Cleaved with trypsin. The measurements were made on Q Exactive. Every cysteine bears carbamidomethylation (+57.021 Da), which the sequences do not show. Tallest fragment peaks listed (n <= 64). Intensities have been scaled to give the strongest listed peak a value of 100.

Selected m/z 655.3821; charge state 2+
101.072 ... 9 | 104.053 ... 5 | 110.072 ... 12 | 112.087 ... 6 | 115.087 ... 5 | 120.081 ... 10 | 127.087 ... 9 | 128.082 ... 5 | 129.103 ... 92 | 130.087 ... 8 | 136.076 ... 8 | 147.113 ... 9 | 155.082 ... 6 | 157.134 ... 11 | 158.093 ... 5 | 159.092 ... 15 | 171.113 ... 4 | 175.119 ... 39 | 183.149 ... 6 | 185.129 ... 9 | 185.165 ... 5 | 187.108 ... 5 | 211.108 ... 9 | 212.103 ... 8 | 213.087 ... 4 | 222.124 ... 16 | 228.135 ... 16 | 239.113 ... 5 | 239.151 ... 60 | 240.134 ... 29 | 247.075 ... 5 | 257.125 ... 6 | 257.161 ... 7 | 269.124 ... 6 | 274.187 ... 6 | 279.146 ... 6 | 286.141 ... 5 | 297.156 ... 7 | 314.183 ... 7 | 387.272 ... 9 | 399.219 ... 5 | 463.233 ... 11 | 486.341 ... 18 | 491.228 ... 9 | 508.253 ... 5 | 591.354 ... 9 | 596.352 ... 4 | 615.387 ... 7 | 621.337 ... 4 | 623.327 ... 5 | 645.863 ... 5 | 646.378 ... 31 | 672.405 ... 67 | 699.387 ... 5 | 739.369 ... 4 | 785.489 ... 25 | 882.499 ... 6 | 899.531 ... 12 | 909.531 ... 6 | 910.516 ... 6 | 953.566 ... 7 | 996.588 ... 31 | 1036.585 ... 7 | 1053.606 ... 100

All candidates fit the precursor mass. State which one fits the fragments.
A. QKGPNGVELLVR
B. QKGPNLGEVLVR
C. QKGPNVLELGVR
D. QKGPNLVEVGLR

Option B. Totals of matched b and y ions: 11 for A, 14 for B, 10 for C and 9 for D.

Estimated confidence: secure
Peak labels: 101.072 -> a1 | 112.087 -> immonium R-NH3 | 127.087 -> int(GP-CO) | 155.082 -> int(GP) | 158.093 -> y1-NH3 | 171.113 -> int(LG) | 175.119 -> y1 | 212.103 -> int(PN) | 228.135 -> int(NL) | 239.151 -> b2-H2O | 240.134 -> b2-NH3 | 257.161 -> b2 | 269.124 -> int(GPN) | 274.187 -> y2 | 286.141 -> int(GEV) | 297.156 -> b3-NH3 | 314.183 -> b3 | 387.272 -> y3 | 486.341 -> y4 | 508.253 -> b5-NH3 | 591.354 -> y11²⁺ | 615.387 -> y5 | 621.337 -> b6-NH3 | 646.378 -> precursor-H2O²⁺ | 672.405 -> y6 | 785.489 -> y7 | 882.499 -> y8-NH3 | 899.531 -> y8 | 996.588 -> y9 | 1036.585 -> b10 | 1053.606 -> y10